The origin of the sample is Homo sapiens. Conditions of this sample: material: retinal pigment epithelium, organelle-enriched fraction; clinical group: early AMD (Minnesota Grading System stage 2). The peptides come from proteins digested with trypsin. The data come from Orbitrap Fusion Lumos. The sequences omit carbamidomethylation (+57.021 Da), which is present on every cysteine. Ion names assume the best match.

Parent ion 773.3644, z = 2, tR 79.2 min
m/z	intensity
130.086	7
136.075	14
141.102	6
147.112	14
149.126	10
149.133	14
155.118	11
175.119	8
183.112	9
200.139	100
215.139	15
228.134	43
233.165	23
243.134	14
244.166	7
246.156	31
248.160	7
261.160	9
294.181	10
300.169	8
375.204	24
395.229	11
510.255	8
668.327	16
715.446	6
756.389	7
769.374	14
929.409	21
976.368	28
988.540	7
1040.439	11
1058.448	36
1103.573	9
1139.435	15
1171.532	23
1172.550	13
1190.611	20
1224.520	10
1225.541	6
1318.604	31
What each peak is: 147.112 (y1), 248.160 (y2), 395.229 (y3), 510.255 (y4), 668.327 (y6), 769.374 (y7), 929.409 (y8), 1058.448 (y9), 1171.532 (y10), 1318.604 (y11), 228.134 (b2), 375.204 (b3), 130.086 (y1-NH3), 1040.439 (y9-H2O), 200.139 (a2), 215.139 (internal IE-CO), 233.165 (internal IF-CO), 243.134 (internal IE), 261.160 (internal IF)
Candidates, best first:
- NIFIECTGTDFTK, 0.99
Theoretical neutral mass: 1544.7181 Da
Precursor mass error: -2.5 ppm
Explained intensity: 63%
Bonds covered: 10 of 12
Taxon: Homo sapiens
Neutral mass: 1544.714 Da
Order not fixed by the main ion series: N1-I2, G8-T9